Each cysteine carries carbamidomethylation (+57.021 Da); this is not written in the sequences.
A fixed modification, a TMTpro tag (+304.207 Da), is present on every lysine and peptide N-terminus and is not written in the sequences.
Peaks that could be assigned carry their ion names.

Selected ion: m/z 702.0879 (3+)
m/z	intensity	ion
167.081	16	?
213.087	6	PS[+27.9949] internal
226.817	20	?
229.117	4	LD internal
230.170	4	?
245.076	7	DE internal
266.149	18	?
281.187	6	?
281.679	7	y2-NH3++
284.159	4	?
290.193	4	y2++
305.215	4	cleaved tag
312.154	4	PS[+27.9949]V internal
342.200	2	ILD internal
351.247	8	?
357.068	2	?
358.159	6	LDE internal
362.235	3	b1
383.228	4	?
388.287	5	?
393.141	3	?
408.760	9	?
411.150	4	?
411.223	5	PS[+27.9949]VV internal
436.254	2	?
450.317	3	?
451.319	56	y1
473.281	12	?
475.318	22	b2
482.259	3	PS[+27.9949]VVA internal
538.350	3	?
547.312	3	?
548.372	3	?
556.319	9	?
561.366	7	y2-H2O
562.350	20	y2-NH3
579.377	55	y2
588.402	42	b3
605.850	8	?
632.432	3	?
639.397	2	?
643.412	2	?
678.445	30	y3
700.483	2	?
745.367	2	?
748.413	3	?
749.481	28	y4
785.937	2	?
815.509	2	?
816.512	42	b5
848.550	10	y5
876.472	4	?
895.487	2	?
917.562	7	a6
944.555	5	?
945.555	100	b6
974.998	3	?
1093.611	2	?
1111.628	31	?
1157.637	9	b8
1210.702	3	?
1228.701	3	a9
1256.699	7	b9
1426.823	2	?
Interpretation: GIILDEPS[+27.9949]VVAVQK
Conf.: 0.85
Formula: C83[13C]14H164N18[15N]4O28
Precursor error: -0.8 ppm
Matched intensity: 69%
Bond coverage: 11 of 13
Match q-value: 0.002
Protein: Cell shape-determining protein MreB (mreB, Q6MR84)
Organism: Bdellovibrio bacteriovorus

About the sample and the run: Digestion of the proteins employed trypsin. The data come from Orbitrap Fusion Lumos.